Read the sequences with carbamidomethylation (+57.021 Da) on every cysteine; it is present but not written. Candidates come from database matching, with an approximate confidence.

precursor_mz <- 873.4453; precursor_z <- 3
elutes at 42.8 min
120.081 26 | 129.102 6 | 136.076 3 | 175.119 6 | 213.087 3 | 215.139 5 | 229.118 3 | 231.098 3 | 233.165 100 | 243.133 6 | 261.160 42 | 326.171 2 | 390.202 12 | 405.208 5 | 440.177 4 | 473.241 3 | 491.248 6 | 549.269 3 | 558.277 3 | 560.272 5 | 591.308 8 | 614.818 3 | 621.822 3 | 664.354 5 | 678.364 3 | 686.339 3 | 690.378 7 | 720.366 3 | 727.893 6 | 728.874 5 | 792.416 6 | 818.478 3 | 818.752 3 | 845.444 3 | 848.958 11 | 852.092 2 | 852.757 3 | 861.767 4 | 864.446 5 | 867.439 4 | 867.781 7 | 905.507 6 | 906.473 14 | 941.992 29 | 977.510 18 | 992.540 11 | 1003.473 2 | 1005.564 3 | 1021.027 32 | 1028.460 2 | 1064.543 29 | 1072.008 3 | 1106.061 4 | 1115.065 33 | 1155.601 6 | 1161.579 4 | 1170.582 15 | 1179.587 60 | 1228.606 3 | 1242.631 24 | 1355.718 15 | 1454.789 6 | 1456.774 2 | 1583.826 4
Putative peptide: FIETSSAADLEVISYSSKVSVTER (0.99)
Molecular formula: C114H184N28O42
Theoretical neutral mass: 2617.3123 Da
Precursor error: +0.7 ppm
Backbone bonds with an ion: 20 of 23
Measured neutral mass: 2617.314 Da
Assignments: 120.081 immonium F; 136.076 immonium Y; 175.119 y1; 213.087 int ET-H2O; 215.139 int IE-CO; 229.118 int DL; 231.098 int ET; 233.165 a2; 243.133 int IE; 261.160 b2; 390.202 b3; 405.208 y3; 473.241 b4-H2O; 491.248 b4; 560.272 b5-H2O; 591.308 y5; 621.822 y11²⁺; 678.364 y12²⁺; 690.378 y6; 727.893 y13²⁺; 792.416 y14²⁺; 818.478 y7; 848.958 y15²⁺; 867.439 prec-H2O³⁺; 867.781 prec-H2O³⁺+i; 905.507 y8; 906.473 y16²⁺; 941.992 y17²⁺; 977.510 y18²⁺; 992.540 y9; 1021.027 y19²⁺; 1064.543 y20²⁺; 1106.061 y21-H2O²⁺; 1115.065 y21²⁺; 1155.601 y10; 1170.582 y22-H2O²⁺; 1179.587 y22²⁺; 1242.631 y11; 1355.718 y12; 1454.789 y13; 1583.826 y14

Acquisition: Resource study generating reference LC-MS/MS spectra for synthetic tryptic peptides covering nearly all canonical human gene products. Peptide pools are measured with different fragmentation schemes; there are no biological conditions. Sample conditions: run type: standard. The data were collected using HCD fragmentation. Origin: chemical peptide synthesis.